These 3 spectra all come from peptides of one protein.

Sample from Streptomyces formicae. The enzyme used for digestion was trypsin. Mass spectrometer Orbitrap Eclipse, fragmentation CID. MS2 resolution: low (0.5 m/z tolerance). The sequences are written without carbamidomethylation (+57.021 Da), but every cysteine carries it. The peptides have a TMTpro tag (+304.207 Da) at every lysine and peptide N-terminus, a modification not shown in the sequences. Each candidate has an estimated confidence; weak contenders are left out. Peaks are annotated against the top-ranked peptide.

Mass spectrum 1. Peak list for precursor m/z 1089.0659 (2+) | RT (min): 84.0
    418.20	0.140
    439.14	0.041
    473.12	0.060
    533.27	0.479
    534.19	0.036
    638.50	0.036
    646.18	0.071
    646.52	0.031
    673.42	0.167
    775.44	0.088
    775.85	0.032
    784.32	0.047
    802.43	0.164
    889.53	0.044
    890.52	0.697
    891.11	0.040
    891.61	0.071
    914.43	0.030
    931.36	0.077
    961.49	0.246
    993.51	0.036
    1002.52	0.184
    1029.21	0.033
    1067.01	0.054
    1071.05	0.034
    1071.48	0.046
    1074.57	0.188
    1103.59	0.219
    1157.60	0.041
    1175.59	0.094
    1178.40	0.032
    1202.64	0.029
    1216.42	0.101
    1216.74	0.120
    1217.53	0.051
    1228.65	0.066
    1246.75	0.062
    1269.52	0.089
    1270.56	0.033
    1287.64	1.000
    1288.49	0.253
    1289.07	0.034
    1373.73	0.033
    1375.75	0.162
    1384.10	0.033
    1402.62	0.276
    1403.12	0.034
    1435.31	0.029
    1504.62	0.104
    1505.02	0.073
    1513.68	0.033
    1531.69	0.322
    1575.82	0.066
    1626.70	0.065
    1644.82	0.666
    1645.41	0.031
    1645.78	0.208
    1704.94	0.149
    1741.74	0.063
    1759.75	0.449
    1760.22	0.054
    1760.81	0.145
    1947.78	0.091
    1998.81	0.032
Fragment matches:
418.20: b1
473.12: y4
533.27: b2
534.19: b2 isotope
646.52: b3
673.42: y6
775.44: b4
784.32: y7-H2O
802.43: y7
890.52: b5
914.43: y8-NH3
931.36: y8
961.49: b6
1002.52: y9
1074.57: b7
1103.59: y10
1157.60: b8-H2O
1175.59: b8
1216.74: y11
1228.65: b9-H2O
1246.75: b9
1287.64: y12
1288.49: y12 isotope
1375.75: b10
1402.62: y13
1504.62: b11
1513.68: y14-H2O
1531.69: y14
1575.82: b12
1626.70: y15-H2O
1644.82: y15
1704.94: b13
1741.74: y16-H2O
1759.75: y16
Proposed peptide: IDIEDALTAEEAEQAVR
Est. probability: 0.99

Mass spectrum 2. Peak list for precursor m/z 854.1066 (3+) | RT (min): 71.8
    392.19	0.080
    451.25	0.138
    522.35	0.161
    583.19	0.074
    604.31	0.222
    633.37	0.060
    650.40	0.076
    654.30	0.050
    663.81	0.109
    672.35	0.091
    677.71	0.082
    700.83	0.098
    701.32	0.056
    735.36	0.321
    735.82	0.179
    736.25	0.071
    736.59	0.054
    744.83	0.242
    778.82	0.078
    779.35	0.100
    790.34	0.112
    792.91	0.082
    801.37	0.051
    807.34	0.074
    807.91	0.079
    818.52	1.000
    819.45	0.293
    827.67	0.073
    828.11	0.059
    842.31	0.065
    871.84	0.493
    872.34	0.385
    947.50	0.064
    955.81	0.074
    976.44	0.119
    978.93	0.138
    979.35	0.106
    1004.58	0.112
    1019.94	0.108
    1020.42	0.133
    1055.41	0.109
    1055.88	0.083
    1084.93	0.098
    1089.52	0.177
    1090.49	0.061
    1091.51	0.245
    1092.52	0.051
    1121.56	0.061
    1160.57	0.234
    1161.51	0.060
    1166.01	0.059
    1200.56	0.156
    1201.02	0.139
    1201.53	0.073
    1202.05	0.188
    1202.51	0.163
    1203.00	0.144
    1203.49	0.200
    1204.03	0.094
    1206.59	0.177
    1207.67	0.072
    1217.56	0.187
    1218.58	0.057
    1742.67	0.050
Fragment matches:
392.19: b1
451.25: y1
522.35: y2
604.31: b3
633.37: y3-NH3
650.40: y3
663.81: y10-NH3++ or y10-H2O++
672.35: y10++
677.71: b9++
700.83: y11++
735.36: b10++
779.35: b11++
790.34: b4
792.91: y13++
801.37: y5-NH3
807.34: b12++
818.52: y5
819.45: y5 isotope
871.84: b13++
947.50: y6
955.81: b15++
976.44: b5
978.93: y15++
1004.58: y7
1020.42: b16++
1055.41: b17++
1084.93: y17++
1089.52: b6
1090.49: b6 isotope
1091.51: y8
1092.52: y8 isotope
1160.57: b7
1161.51: b7 isotope
1200.56: b8-NH3
1206.59: y9
1207.67: y9 isotope
1217.56: b8
1218.58: b8 isotope
1742.67: b13
Proposed peptide: SPDWWLAGHDSGEPAQAK
Est. probability: 0.99

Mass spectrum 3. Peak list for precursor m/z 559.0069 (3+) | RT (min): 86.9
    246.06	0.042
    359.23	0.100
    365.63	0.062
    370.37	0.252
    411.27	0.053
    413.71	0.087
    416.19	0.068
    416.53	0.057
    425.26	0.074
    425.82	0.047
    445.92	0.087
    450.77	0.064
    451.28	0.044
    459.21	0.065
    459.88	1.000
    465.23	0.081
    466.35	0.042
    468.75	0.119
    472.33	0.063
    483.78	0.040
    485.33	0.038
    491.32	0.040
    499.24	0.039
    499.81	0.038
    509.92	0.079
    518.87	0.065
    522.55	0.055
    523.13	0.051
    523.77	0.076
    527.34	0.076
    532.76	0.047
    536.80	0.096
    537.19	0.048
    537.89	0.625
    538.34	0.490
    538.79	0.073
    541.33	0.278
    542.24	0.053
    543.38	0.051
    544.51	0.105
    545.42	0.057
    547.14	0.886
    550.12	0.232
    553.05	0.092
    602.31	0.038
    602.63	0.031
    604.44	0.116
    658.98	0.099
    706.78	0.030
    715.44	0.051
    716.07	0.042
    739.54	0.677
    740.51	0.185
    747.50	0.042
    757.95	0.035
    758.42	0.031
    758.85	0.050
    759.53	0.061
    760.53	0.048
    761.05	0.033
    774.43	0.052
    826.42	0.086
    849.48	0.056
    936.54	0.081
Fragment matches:
359.23: y3
370.37: y7++
413.71: y8++
459.88: b7-H2O++
468.75: b7++
472.33: y4
491.32: b2
536.80: y11++
553.05: precursor-H2O+++
604.44: b3
658.98: b11++
715.44: b12++
739.54: y7
740.51: y7 isotope
826.42: y8
849.48: b6
936.54: b7
Proposed peptide: SVLSGTSPVALLAR
Est. probability: 0.99

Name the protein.
Nicotinate-nucleotide--dimethylbenzimidazole phosphoribosyltransferase (cobT, A0A291Q6R8).

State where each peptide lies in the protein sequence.
SVLSGTSPVALLAR (93-106), IDIEDALTAEEAEQAVR (142-158), SPDWWLAGHDSGEPAQAK (287-304).

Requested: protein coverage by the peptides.
covered=49; length=367 residues; coverage=13%